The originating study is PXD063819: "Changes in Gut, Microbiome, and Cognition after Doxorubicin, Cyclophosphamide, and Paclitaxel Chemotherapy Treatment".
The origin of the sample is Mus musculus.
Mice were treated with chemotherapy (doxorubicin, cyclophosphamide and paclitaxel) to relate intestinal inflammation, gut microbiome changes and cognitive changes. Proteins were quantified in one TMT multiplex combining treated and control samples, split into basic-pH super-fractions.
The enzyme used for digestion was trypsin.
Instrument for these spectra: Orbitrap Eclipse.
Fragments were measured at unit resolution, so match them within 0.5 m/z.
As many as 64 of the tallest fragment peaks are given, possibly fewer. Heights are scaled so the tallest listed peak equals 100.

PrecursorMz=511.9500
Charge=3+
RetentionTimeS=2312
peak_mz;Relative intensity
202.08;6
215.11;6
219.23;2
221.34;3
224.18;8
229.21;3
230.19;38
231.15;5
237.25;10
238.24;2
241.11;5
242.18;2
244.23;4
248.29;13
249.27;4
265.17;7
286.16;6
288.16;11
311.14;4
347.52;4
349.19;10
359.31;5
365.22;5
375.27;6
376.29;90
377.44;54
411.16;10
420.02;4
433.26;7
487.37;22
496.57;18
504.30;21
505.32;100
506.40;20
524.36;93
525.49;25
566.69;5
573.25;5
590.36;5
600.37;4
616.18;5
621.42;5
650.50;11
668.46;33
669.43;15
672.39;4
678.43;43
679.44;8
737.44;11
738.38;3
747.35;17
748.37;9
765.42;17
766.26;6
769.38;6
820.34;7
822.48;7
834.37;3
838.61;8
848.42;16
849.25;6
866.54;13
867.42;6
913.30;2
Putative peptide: [TMT6plex]-FFPGSTYEK[TMT6plex] [99%]
Chemical formula: C68[13C]8H110N12[15N]2O19; Mass error: +0.1 ppm; Organism: Mus musculus; Precursor neutral mass: 1532.828 Da
Explained peaks: y1 +K[TMT6plex] 376.29 | y2 +E 505.32 | y3 +Y 668.46 | y4 +T 769.38 | b2 +[TMT6plex]-FF 524.36 | b3 +P 621.42 | b4 +G 678.43 | b5 +S 765.42 | b6 +T 866.54 | y1-NH3 359.31 | y2-H2O 487.37 | y2 13C 506.40 | b2 13C 525.49 | y3 13C 669.43 | b4 13C 679.44 | b5 13C 766.26 | b6 13C 867.42